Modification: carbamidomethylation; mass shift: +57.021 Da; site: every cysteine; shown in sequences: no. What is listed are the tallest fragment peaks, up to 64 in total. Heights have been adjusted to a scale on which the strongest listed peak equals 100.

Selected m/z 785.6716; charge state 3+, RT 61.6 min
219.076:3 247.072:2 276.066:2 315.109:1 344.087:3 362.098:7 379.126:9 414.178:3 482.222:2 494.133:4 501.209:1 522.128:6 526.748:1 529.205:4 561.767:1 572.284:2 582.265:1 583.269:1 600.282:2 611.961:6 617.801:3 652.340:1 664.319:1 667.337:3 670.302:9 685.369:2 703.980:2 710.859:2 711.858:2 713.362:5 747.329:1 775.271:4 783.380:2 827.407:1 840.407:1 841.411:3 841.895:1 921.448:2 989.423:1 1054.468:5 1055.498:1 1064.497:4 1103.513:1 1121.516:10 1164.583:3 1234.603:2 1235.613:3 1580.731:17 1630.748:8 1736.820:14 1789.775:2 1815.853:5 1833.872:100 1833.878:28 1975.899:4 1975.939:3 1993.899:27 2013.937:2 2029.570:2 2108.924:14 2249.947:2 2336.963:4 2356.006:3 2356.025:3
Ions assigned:
* 219.076 = a2
* 247.072 = b2
* 276.066 = internal DC
* 315.109 = internal CPG
* 344.087 = b3-H2O
* 362.098 = b3
* 414.178 = internal CPGV
* 482.222 = y4
* 494.133 = a4
* 501.209 = internal PGVCS
* 522.128 = b4
* 583.269 = y5
* 600.282 = internal PGVCSV
* 617.801 = y12^2
* 667.337 = y13^2
* 670.302 = y6
* 710.859 = y14^2
* 747.329 = y21^3
* 775.271 = b7
* 783.380 = y7
* 840.407 = y16^2
* 1064.497 = y10
* 1103.513 = y11-H2O
* 1121.516 = y11
* 1234.603 = y12
* 1235.613 = y12 M+1
* 1580.731 = y15
* 1736.820 = y17
* 1815.853 = y18-H2O
* 1833.878 = y18
* 1975.899 = y19-H2O
* 1993.899 = y19
* 2108.924 = y20
Putative peptide: DMDCPGVCSVLGGSHISTYDGK (99%)
PTMs: only the fixed ones | Error: -2.0 ppm | Cleavages seen: 16 of 21 | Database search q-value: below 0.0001

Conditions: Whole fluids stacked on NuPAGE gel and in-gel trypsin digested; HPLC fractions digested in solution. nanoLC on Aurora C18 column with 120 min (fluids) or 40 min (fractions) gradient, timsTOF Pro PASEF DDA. The protease here was trypsin. The mass spectrometer used for acquisition was timsTOF Pro.